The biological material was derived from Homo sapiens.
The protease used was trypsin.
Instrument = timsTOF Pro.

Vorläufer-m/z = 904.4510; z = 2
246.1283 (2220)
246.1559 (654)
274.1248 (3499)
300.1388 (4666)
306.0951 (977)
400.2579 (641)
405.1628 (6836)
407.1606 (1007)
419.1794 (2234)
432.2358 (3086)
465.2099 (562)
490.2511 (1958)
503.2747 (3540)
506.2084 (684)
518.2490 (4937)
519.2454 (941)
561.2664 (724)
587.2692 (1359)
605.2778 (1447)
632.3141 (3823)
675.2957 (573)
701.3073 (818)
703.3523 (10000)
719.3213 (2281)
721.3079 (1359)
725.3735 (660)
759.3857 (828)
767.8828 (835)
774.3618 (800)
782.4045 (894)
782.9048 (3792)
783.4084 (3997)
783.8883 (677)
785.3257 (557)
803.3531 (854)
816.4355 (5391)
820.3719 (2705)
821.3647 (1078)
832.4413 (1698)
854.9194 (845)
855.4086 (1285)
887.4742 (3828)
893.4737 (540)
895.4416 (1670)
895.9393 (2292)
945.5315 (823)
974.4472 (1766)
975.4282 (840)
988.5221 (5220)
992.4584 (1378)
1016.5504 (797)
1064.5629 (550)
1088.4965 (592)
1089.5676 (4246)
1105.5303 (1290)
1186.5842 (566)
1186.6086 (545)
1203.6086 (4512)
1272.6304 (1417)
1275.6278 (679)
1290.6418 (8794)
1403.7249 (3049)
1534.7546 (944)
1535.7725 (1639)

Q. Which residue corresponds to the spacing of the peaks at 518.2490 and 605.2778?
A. The step is 87.0288; serine (S) has residue mass 87.0320 and matches it.

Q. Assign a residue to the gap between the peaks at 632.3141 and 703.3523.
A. The match is alanine (A): gap 71.0382, residue mass 71.0371.

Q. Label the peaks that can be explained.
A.
y2 +AR	246.1559
y3 +W	432.2358
y4 +A	503.2747
y5 +E	632.3141
y6 +A	703.3523
y7 +I	816.4355
y8 +A	887.4742
y9 +T	988.5221
y10 +T	1089.5676
y11 +N	1203.6086
y12 +S	1290.6418
y13 +L	1403.7249
y14 +M	1534.7546
y14++	767.8828
b2 +VC[Propionamide]	274.1248
b3 +M	405.1628
b4 +L	518.2490
b5 +S	605.2778
b6 +N	719.3213
b7 +T	820.3719
b9 +TA	992.4584
b10 +I	1105.5303
y11-NH3	1186.5842
y12-H2O	1272.6304
b5-H2O	587.2692
b6-H2O	701.3073
b9-H2O	974.4472
b9-NH3	975.4282
a2	246.1283
a4	490.2511
precursor-H2O++	895.4416
precursor-NH3++	895.9393
internal-C[Propionamide]M	306.0951
internal-C[Propionamide]ML	419.1794
internal-C[Propionamide]MLS	506.2084

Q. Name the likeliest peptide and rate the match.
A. VC[Propionamide]MLSNTTAIAEAWAR [0.99]

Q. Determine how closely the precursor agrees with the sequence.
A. The calculated value is m/z 904.4451, and the resulting error is +6.5 ppm.

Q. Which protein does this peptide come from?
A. Tubulin alpha-1A chain (TUBA1A, Q71U36), residues 375 to 390 (shared; other genes: 5).

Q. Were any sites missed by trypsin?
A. No missed cleavages.